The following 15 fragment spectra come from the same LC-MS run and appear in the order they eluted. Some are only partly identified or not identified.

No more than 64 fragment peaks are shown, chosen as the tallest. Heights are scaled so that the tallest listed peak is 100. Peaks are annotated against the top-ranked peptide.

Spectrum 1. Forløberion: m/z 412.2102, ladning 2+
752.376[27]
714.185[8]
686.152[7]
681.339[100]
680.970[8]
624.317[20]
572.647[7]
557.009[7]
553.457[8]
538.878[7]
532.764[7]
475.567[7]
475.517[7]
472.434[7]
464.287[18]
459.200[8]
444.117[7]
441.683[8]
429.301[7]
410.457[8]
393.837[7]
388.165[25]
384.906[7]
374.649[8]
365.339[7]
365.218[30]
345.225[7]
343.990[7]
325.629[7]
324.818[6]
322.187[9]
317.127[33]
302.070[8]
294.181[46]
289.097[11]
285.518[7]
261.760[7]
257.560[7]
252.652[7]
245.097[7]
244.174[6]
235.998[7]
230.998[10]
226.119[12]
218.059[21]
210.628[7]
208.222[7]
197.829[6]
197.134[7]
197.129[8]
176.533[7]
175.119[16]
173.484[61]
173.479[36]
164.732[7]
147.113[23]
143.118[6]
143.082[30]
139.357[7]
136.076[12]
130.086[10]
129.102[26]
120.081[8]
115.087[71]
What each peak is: y1 +K (147.113), y2 +F (294.181), y3 +A (365.218), y4 +V (464.287), y5 +C[Carbamidomethyl] (624.317), y6 +G (681.339), y7 +A (752.376), b2 +AA (143.082), b5 +GC[Carbamidomethyl]V (459.200), y1-H2O (129.102), y1-NH3 (130.086), a2 (115.087), int(GC[Carbamidomethyl]) (218.059), int(AGC[Carbamidomethyl]) (289.097), int(GC[Carbamidomethyl]V) (317.127), int(AGC[Carbamidomethyl]V) (388.165), imm(F) (120.081)
Proposed sequence: AAGC[Carbamidomethyl]VAFK
Estimated confidence: 99%

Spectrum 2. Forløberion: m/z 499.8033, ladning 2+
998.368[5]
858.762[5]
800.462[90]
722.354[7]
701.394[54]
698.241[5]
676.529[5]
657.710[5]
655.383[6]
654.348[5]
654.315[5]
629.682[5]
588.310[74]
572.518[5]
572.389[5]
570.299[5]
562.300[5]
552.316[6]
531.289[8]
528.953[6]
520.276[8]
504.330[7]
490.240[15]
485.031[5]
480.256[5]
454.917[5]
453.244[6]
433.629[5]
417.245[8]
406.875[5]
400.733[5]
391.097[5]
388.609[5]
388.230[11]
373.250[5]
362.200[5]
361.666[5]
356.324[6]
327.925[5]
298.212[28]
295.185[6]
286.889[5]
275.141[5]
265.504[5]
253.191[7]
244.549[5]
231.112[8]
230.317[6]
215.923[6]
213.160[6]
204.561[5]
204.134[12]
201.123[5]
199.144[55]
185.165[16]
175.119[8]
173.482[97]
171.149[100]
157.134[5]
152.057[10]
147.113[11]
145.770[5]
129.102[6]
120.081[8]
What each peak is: y1 +K (147.113), y2 +G (204.134), y5 +GGV (417.245), y6 +N (531.289), y7 +G (588.310), y8 +L (701.394), y9 +V (800.462), y9²⁺ (400.733), b2 +VV (199.144), b3 +V (298.212), y1-H2O (129.102), a2 (171.149), int(VL-CO) (185.165), int(VL) (213.160)
Proposed sequence: VVVLGNGGVGK
Estimated confidence: 99%

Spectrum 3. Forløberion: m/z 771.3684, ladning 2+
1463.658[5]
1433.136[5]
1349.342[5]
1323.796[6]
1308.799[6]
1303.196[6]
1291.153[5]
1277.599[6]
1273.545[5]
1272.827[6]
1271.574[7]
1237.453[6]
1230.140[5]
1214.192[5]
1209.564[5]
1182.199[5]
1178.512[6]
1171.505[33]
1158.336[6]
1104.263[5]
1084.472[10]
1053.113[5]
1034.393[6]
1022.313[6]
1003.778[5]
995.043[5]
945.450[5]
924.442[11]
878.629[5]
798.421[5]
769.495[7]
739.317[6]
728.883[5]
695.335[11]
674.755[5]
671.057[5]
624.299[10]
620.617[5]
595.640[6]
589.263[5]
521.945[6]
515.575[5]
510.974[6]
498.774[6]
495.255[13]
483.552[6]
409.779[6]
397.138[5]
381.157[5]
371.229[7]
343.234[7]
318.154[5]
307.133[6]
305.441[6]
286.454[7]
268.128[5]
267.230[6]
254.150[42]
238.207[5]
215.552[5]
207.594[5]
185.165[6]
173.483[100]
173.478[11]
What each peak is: y5 (495.255), y6 +E (624.299), y7 +A (695.335), y9 +TQ (924.442), y10 +C[Carbamidomethyl] (1084.472), y11 +S (1171.505), b4 (371.229), b3-H2O (254.150), a4 (343.234)
Proposed sequence: ASLVSC[Carbamidomethyl]TQAEAGGYK
Estimated confidence: 90%

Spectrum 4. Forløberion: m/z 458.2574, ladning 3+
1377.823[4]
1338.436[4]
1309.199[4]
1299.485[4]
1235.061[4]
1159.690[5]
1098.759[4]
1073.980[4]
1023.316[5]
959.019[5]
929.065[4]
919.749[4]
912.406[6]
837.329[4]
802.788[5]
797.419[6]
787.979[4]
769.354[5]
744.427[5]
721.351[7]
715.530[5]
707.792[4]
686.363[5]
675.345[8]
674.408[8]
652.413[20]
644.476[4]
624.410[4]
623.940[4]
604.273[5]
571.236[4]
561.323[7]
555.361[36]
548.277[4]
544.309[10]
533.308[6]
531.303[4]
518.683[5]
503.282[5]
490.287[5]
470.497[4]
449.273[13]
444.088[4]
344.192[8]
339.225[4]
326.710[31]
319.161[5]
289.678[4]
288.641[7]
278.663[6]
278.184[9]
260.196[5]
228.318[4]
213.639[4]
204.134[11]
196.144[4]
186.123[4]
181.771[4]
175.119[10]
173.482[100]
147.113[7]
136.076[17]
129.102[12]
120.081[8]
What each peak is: y1 +R (175.119), y5 (555.361), y5²⁺ (278.184), y6 +P (652.413), y6²⁺ (326.710), b2 +GK (186.123), b7 (721.351), b6-H2O (604.273), imm(Y) (136.076)
Proposed sequence: GKGDYTVPPAIVR
Estimated confidence: 90%

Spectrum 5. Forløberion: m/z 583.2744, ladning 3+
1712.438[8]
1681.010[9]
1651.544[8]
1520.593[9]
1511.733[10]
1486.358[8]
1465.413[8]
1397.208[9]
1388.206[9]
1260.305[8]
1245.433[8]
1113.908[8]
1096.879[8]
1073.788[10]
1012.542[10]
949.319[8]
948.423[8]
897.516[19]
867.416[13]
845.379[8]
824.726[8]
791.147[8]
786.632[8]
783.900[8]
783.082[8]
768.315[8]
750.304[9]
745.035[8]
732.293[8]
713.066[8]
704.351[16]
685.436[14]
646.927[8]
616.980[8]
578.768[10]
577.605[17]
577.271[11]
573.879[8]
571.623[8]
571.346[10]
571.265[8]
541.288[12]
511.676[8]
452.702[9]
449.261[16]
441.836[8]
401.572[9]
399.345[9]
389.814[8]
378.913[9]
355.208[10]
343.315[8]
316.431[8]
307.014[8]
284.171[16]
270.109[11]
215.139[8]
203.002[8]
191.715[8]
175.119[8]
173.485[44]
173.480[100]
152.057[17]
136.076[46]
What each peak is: y2 +HK (284.171), y3 +A (355.208), y4 +W (541.288), y5 +Y (704.351), y6 +Y (867.416), b7 (768.315), b7-H2O (750.304), a2 (215.139), prec-H2O³⁺ (577.271), imm(Y) (136.076), prec-H2O³⁺ isotope (577.605)
Proposed sequence: EIGHEDSIYYWAHK
Estimated confidence: 90%
Further peaks fit a co-eluting peptide: GPDPDLAAIAAR, charge 2, m/z 583.81; its peaks: y1 (175.119), b3 (270.109), y7 (685.436), y9 (897.516), y10 (1012.542)

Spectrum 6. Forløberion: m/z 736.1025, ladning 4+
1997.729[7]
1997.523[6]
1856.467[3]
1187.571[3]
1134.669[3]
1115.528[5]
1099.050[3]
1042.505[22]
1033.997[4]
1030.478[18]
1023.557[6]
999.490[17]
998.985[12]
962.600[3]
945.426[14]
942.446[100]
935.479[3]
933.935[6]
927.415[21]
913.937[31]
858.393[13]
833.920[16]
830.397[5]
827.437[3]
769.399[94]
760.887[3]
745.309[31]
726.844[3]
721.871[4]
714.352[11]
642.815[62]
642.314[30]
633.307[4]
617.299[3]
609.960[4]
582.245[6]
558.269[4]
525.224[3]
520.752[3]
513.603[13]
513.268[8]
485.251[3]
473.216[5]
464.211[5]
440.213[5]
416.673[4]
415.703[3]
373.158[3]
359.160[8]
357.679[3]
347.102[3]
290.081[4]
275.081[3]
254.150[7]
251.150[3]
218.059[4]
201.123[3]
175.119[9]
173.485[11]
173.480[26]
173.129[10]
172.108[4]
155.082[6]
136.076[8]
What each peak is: y1 +R (175.119), y5 (617.299), y6 +P (714.352), y6²⁺ (357.679), y7 +L (827.437), y9 +PV (1023.557), y13²⁺ (769.399), y13³⁺ (513.268), y14²⁺ +E (833.920), y15²⁺ +C[Carbamidomethyl] (913.937), y16²⁺ +G (942.446), y17²⁺ +I (998.985), y18²⁺ +S (1042.505), y19²⁺ +I (1099.050), b2 +LH (251.150), b4 +NC[Carbamidomethyl] (525.224), b5 +G (582.245), b6 +Y (745.309), b6²⁺ (373.158), b7 +I (858.393), b8 +S (945.426), b8²⁺ (473.216), b10 +IG (1115.528), b10²⁺ (558.269), y4-H2O (485.251), y13-NH3²⁺ (760.887), y16-NH3²⁺ (933.935), y18-NH3²⁺ (1033.997), b8-H2O (927.415), b8-H2O²⁺ (464.211), b9-H2O²⁺ (520.752), a7 (830.397), int(IS-CO) (173.129), int(IS) (201.123), int(C[Carbamidomethyl]G) (218.059), int(NC[Carbamidomethyl]) (275.081), int(C[Carbamidomethyl]E) (290.081), int(GC[Carbamidomethyl]E) (347.102), imm(Y) (136.076), y13³⁺ isotope (513.603), y17²⁺ isotope (999.490)
Proposed sequence: LHNC[Carbamidomethyl]GYISIGC[Carbamidomethyl]EPC[Carbamidomethyl]TRPVLPNQAER
Estimated confidence: 99%

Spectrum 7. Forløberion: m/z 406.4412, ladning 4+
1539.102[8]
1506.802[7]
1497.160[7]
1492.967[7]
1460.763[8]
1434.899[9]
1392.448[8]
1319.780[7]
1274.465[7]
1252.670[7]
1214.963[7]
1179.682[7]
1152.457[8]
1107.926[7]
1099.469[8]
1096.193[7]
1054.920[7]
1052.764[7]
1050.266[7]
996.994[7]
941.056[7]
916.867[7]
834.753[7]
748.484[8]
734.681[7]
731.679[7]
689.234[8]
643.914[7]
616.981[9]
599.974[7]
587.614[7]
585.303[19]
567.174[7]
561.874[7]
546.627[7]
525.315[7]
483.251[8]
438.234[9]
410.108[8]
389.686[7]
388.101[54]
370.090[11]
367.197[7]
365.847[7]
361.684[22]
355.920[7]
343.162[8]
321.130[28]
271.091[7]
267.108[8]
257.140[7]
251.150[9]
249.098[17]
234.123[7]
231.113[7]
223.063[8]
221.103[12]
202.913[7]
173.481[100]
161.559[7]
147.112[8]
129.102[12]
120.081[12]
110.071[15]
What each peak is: y1 +K (147.112), y3 +GY (367.197), y4 +A (438.234), y5 +F (585.303), y6²⁺ +H (361.684), b2 +EH (267.108), b5 +FDC[Carbamidomethyl] (689.234), y1-H2O (129.102), b2-H2O (249.098), imm(H) (110.071), imm(F) (120.081)
Proposed sequence: EHFDC[Carbamidomethyl]VIHFAGYK
Estimated confidence: 99%

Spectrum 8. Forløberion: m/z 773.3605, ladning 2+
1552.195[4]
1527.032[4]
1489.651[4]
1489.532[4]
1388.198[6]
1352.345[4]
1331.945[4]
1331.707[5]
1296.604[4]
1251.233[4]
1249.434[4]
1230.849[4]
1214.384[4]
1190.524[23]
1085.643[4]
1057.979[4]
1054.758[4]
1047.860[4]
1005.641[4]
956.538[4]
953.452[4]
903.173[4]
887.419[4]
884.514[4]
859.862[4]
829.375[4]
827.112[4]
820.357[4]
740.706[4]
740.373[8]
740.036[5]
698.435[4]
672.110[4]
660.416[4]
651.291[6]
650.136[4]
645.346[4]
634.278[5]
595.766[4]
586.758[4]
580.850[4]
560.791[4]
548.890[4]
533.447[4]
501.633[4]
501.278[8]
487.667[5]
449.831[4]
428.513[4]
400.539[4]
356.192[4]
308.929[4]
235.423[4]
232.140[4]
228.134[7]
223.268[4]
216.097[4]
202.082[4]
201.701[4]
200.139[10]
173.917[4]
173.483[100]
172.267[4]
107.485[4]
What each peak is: y2 +GR (232.140), y6 (634.278), y7 +W (820.357), y10 +PC[Carbamidomethyl]L (1190.524), y10²⁺ (595.766), b2 +NL (228.134), b3 +Q (356.192), y10-H2O²⁺ (586.758), a2 (200.139)
Proposed sequence: NLQPC[Carbamidomethyl]LWSAEDGR
Estimated confidence: 90%

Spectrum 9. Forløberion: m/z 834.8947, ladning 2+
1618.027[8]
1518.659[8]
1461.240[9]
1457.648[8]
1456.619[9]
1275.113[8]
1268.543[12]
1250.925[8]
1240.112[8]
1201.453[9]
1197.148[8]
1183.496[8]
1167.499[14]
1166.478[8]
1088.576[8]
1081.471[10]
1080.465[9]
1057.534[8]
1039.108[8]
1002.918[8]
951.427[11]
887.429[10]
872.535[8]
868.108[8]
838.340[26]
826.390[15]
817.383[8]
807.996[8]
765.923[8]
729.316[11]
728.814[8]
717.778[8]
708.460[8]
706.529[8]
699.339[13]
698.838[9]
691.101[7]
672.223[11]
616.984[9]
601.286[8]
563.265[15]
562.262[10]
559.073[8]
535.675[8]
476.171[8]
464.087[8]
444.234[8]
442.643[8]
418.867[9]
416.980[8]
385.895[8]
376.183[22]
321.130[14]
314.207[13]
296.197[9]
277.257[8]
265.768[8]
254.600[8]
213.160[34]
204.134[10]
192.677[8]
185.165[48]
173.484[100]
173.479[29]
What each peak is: y2 +GK (204.134), y4 +GD (376.183), y5 +W (562.262), y7 +EM[Oxidation] (838.340), y8 +I (951.427), y9 +E (1080.465), y10 +S (1167.499), y11 +T (1268.543), y13 +TS (1456.619), y13²⁺ (728.814), b2 +VL (213.160), b3 +T (314.207), y8-CH4SO (887.429), b3-H2O (296.197), a2 (185.165), y13²⁺ isotope (729.316), y9 isotope (1081.471)
Proposed sequence: VLTSTSEIEM[Oxidation]WGDGK
Estimated confidence: 99%

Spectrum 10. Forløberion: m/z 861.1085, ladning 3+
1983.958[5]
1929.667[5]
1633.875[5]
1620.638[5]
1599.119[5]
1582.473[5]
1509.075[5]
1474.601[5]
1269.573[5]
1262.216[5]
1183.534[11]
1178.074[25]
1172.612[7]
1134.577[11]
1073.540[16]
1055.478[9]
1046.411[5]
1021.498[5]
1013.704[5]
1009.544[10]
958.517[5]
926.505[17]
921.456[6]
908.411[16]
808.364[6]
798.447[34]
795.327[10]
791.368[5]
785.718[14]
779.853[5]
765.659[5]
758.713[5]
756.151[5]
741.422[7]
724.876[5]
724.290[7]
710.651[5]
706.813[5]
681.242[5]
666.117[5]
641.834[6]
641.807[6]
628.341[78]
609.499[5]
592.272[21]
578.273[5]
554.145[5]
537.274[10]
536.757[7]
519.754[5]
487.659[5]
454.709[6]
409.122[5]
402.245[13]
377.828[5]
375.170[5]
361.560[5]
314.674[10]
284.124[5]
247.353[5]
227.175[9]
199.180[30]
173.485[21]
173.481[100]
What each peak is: y4 (402.245), y6 +PE (628.341), y6²⁺ (314.674), y7 +L (741.422), y8 +G (798.447), y9 +Q (926.505), y10 +M[Oxidation] (1073.540), y10²⁺ (537.274), y11 +V (1172.612), y22²⁺ (1178.074), y22³⁺ (785.718), b2 +IL (227.175), b10 (1021.498), b11 +I (1134.577), y10-CH4SO (1009.544), y12-H2O²⁺ (641.834), a2 (199.180), int(PAD) (284.124), int(QVM[Oxidation]) (375.170)
Proposed sequence: ILPADSEHSAIFQVM[Oxidation]QGLPEGGLR
Estimated confidence: 90%

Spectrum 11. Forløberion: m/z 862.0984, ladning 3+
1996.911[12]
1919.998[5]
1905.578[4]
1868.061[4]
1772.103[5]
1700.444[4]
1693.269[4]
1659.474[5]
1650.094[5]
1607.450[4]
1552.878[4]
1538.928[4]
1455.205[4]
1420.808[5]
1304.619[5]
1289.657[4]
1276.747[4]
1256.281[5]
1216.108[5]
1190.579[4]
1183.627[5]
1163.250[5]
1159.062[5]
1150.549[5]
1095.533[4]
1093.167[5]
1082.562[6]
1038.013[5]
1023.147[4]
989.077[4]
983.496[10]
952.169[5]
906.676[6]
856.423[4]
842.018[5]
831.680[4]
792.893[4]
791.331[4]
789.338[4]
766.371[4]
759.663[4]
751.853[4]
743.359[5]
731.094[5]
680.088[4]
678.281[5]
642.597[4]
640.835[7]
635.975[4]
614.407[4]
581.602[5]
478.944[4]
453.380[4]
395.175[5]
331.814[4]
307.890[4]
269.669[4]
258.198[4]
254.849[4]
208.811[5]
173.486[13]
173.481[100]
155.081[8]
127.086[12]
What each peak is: y9 (983.496), y10 +V (1082.562), y12²⁺ +PT (640.835), y19²⁺ (1038.013), y21²⁺ +QN (1159.062), b2 +GP (155.081), b11 (1190.579), b12 +N (1304.619), y21-NH3²⁺ (1150.549), b14-NH3²⁺ (743.359), b15-NH3²⁺ (792.893), a2 (127.086), prec-NH3³⁺ (856.423)
Proposed sequence: GPIQNLDDHLSNPTVNNAFAFATK
Estimated confidence: 90%

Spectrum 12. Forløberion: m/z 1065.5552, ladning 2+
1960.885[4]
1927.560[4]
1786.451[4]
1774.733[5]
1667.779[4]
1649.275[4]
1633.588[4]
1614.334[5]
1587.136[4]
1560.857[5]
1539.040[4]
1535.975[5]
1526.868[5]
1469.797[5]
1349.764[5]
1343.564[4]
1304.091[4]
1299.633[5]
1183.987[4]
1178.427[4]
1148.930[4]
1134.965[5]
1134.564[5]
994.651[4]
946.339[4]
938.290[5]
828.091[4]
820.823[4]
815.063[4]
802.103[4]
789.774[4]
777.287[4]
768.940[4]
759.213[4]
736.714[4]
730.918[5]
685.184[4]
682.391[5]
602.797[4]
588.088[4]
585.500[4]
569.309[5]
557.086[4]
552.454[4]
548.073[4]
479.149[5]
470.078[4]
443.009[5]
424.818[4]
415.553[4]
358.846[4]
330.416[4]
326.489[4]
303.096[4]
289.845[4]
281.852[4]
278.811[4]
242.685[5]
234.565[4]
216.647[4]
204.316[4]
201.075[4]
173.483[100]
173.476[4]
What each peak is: y10 (1134.564), b5 (569.309), b6 +I (682.391)
Proposed sequence: LPNPFIIGSGPPGTNYQVMK
Estimated confidence: 60%
Not ruled out: another sequence or form, probability 40%

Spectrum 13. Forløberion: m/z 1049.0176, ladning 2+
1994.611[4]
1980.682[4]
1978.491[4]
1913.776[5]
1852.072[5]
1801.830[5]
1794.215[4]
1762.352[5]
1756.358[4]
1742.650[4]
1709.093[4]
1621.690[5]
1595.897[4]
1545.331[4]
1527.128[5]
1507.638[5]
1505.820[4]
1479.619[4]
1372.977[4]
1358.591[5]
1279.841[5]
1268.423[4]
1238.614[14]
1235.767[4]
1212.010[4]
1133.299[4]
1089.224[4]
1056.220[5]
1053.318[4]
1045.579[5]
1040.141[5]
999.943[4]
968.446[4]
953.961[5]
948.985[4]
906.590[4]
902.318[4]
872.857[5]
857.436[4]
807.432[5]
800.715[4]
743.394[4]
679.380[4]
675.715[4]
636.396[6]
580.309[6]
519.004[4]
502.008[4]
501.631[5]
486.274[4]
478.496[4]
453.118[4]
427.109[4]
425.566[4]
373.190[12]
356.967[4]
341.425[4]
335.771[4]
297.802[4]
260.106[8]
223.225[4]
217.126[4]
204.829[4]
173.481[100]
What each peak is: y5 (580.309), y6 +V (679.380), y8 +GA (807.432), y12 (1238.614), b2 +VC[Carbamidomethyl] (260.106), b3 +L (373.190), b4 +L (486.274)
Proposed sequence: VC[Carbamidomethyl]LLGC[Carbamidomethyl]GVSTGWGAVFNTAK
Estimated confidence: 90%

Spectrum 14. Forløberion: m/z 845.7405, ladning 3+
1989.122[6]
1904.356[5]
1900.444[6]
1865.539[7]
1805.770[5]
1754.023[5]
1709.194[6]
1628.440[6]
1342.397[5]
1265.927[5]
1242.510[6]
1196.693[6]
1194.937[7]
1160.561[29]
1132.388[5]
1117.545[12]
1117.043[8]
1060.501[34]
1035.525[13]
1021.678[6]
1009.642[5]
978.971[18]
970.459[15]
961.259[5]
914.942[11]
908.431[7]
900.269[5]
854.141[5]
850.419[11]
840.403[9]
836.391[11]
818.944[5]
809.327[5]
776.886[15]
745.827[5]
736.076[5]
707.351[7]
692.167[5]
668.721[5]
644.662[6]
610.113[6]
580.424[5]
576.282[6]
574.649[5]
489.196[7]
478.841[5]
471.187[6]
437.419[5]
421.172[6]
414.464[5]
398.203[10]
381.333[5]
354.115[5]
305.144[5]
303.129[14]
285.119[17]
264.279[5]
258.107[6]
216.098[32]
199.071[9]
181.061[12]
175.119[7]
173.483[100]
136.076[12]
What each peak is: y1 +R (175.119), y6 (707.351), y9 +KAE (1035.525), y14²⁺ (776.886), y17²⁺ +QEF (978.971), y18²⁺ +Y (1060.501), y19²⁺ +L (1117.043), y20²⁺ +S (1160.561), b2 +SQ (216.098), b3 +S (303.129), b15²⁺ (850.419), b16²⁺ +E (914.942), y17-NH3²⁺ (970.459), b2-NH3 (199.071), b3-H2O (285.119), b4-H2O (398.203), int(QE) (258.107), int(YQE) (421.172), imm(Y) (136.076), y19²⁺ isotope (1117.545)
Proposed sequence: SQSLYQEFTSTLDKAEATTC[Carbamidomethyl]VR
Estimated confidence: 90%

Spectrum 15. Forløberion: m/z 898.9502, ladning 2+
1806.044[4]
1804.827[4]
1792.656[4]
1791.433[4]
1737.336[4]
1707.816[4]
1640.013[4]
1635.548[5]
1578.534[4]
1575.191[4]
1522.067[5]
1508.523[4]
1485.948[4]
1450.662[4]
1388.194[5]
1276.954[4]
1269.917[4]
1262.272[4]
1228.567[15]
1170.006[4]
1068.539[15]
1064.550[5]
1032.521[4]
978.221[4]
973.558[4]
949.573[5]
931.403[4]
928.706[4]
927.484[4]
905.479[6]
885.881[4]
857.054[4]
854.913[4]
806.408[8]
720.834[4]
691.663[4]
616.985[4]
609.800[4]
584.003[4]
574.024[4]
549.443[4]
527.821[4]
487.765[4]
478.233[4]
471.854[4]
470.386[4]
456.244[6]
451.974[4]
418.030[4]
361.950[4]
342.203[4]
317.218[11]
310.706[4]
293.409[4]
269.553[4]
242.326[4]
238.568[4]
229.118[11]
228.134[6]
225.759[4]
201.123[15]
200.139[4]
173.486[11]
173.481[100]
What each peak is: y3 +GLK (317.218), y7 (806.408), y8 +V (905.479), y9 +Y (1068.539), y10 +C[Carbamidomethyl] (1228.567), b2 +DI (229.118), b3 +L (342.203), b4 +N (456.244), a2 (201.123)
Proposed sequence: DILNLC[Carbamidomethyl]YVC[Carbamidomethyl]ETVGLK
Estimated confidence: 99%

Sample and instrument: This sample is of Chlamydomonas reinhardtii origin. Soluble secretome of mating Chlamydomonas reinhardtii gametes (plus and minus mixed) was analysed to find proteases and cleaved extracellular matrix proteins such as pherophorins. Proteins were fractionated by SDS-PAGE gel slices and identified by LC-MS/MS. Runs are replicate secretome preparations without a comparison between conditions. Recorded for this sample: material: soluble secretome of mating gametes; extract: SDS-PAGE gel slice, tryptic digest. Proteolysis: trypsin. Acquisition details: instrument Orbitrap Fusion, fragmentation HCD.